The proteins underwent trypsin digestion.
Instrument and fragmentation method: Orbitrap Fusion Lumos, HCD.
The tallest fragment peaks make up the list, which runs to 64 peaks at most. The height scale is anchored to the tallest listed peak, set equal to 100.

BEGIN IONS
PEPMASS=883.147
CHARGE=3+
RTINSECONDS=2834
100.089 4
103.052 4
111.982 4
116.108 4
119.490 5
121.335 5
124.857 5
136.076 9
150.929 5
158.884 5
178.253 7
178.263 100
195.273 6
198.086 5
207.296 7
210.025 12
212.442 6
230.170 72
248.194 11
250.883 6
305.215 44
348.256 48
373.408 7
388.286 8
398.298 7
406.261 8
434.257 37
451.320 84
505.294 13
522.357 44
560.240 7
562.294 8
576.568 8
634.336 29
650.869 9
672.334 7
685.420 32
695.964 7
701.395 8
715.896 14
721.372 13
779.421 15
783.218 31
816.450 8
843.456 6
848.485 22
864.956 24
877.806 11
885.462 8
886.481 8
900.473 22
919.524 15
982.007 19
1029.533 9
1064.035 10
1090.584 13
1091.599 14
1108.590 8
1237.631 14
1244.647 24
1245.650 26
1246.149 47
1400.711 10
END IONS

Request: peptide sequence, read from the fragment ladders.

The neutral mass of the precursor (m/z 883.147, 3+) is 2646.419 Da.

We read the y series from the C-terminus, starting from water plus a proton (19.018):
y1 451.320: +432.302 = K(+304.21)
y2 522.357: +71.037 = A
y3 685.420: +163.063 = Y
y4 848.485: +163.065 = Y
y5 919.524: +71.039 = A
y7 1090.584: +171.060 = a gap that could be G + N
The whole peptide (MH+) lies 1556.84 above the last y ion, matching unidentified residues

Stepping through the b ions from the N-terminus, beginning from a proton (1.007):
b1 434.257: +433.250 = E with the terminal +304.21
b2 505.294: +71.037 = A
b3 634.336: +129.042 = E
b4 721.372: +87.036 = S

Given the precursor mass, the b ion at 721.372 and the y ion at 1090.584 break bonds that are 836.48 apart: unidentified residues

The steps fix [TMTpro]-EAES(836.48 Da)(171.060 Da)AYYAK[TMTpro], where a mass stands for residues that they leave open.

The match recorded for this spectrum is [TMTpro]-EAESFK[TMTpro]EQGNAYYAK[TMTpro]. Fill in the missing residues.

- FK[TMTpro]EQ: calculated 836.472, observed 836.48
- GN: calculated 171.064, observed 171.060
Calculated mass 2646.411 Da; observed 2646.419 Da.

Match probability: 99%
Explained peaks: 136.076: immonium Y | 305.215: tag ion | 406.261: a1 | 434.257: b1 | 451.320: y1 | 505.294: b2 | 522.357: y2 | 634.336: b3 | 650.869: b6 2+ | 685.420: y3 | 721.372: b4 | 779.421: b8 2+ | 848.485: y4 | 864.956: b10 2+ | 900.473: b11 2+ | 919.524: y5 | 982.007: b12 2+ | 1090.584: y7